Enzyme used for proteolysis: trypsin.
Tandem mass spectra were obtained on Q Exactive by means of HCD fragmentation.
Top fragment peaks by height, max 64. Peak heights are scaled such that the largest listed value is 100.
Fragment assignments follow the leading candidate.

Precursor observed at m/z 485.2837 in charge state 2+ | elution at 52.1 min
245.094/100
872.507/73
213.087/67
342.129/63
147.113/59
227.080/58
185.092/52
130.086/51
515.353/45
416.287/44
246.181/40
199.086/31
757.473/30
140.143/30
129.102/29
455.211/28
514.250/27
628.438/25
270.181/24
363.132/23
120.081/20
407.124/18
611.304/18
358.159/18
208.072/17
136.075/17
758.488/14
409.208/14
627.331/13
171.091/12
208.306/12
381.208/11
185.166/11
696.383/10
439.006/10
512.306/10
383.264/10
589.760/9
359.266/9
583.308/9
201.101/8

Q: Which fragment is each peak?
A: y1 +K = 147.113 | y2 +V = 246.181 | y3 +L = 359.266 | y4 +G = 416.287 | y5 +V = 515.353 | y6 +I = 628.438 | y7 +E = 757.473 | y8 +D = 872.507 | b2 +PD = 213.087 | b3 +E = 342.129 | b4 +I = 455.211 | b6 +VG = 611.304 | y1-H2O = 129.102 | y1-NH3 = 130.086 | a2 = 185.092 | a6 = 583.308 | int. IVG = 270.181 | int. DEI = 358.159 | int. IVGL = 383.264

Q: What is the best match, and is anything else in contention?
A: PDEIVGLVK
Match confidence: 99%

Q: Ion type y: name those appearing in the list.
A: y1, y2, y3, y4, y5, y6, y7 and y8.

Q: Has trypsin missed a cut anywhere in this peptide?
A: None were missed.